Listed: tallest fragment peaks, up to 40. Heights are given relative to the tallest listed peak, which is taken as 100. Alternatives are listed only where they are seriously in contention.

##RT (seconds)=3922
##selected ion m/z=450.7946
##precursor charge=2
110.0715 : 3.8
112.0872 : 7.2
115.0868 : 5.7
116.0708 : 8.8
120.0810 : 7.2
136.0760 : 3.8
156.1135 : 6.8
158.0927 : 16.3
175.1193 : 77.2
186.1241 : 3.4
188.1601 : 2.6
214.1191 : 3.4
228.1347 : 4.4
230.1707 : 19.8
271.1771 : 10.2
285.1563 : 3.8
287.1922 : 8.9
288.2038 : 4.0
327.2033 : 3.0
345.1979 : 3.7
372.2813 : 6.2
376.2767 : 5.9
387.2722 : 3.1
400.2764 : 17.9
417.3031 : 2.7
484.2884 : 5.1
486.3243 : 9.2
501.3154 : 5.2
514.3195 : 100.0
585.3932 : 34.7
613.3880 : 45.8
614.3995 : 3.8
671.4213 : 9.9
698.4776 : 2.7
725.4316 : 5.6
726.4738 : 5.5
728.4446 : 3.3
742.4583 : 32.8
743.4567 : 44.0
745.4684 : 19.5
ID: (+229.16)-GGVAVIR 85%
Modifications: a TMT 6/10/11-plex tag on the N-terminus
Theoretical neutral mass: 899.5755 Da
Bonds covered: 4 of 6
Protein's organism: Saccharomyces cerevisiae
Precursor neutral mass: 899.575 Da
Residues whose order the peaks leave open: G2-A4
Peak labels: 112.0872 imm(R-NH3) | 158.0927 y1-NH3 | 175.1193 y1 | 228.1347 internal-GVA | 230.1707 whole tag | 271.1771 y2-NH3 | 287.1922 b1 | 288.2038 y2 | 327.2033 internal-GVAV | 387.2722 y3 | 486.3243 a4 | 514.3195 b4 | 585.3932 a5 | 613.3880 b5 | 614.3995 y6 | 698.4776 a6 | 726.4738 b6

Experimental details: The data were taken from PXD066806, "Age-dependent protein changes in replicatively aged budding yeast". organism=Saccharomyces cerevisiae. The study asks which nuclear proteins change in abundance in the earliest stages of replicative aging in budding yeast. Nuclei from young daughter cells (about 0-2 generations) and moderately aged mother cells (about 6-7 generations) from mini-chemostat aging devices were compared by TMT proteomics, with 5 biological replicates per group multiplexed together. Sample conditions: strain: BY4743 (diploid); material: isolated nuclei. Enzyme used for proteolysis: trypsin. The spectra were recorded on Q Exactive.